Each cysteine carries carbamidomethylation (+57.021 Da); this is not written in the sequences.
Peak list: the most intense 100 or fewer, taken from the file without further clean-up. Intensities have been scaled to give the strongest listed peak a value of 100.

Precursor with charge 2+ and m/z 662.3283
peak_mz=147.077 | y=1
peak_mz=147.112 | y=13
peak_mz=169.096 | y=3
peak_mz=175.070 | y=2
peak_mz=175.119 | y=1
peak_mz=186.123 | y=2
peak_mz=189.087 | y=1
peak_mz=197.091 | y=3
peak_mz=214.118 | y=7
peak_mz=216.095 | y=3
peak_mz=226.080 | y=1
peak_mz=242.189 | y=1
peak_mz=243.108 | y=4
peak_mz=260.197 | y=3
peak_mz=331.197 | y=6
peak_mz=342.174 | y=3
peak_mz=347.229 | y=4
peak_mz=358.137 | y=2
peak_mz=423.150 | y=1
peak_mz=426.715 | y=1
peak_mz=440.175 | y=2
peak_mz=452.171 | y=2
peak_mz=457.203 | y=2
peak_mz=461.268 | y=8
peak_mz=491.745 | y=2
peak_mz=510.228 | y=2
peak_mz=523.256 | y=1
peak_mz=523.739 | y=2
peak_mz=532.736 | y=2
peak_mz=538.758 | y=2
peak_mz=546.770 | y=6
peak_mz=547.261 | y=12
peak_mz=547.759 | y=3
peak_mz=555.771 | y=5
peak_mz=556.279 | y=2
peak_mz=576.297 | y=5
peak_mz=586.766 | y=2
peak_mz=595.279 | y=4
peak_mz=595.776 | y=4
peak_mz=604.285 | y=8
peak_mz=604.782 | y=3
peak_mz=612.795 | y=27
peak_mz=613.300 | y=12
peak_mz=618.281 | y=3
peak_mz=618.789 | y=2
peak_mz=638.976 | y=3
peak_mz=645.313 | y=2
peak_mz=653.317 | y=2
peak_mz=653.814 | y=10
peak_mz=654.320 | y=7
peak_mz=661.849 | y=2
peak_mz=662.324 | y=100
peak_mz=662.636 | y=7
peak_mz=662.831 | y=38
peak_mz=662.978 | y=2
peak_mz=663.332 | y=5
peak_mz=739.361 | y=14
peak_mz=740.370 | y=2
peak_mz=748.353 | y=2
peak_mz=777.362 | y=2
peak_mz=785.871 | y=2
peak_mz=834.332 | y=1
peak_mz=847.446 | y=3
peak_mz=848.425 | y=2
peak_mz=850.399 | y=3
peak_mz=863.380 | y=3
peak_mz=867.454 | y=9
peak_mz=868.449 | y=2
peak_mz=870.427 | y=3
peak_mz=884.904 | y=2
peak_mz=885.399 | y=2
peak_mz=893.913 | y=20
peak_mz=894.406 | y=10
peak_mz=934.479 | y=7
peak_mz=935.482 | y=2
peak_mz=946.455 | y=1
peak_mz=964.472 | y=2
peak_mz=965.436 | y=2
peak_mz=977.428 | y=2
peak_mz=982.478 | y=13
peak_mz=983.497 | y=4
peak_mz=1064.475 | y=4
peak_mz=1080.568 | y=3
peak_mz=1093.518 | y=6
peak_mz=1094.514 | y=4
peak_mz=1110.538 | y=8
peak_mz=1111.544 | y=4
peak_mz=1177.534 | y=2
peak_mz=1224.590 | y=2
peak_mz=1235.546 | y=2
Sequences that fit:
* FQNWMRNSLK (80%)
Precursor neutral mass: 1322.642 Da
What each peak is:
mz,ion
147.112,y1
260.197,y2
347.229,y3
461.268,y4
523.739,b8-H2O²⁺
532.736,b8²⁺
653.317,precursor-H2O²⁺
653.814,precursor-NH3²⁺
654.320,precursor-NH3²⁺ M+1
863.380,b6
934.479,y7
935.482,y7 M+1
977.428,b7
1064.475,b8
1177.534,b9

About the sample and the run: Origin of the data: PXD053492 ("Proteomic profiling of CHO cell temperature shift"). The analysed material came from Cricetulus griseus. The sample: strain: CHO-K1 (monoclonal antibody producing); material: cells; medium: SFM-II; treatment: 37 °C (no shift). Enzyme used for proteolysis: trypsin. Note that the data were acquired on Orbitrap Eclipse with HCD fragmentation.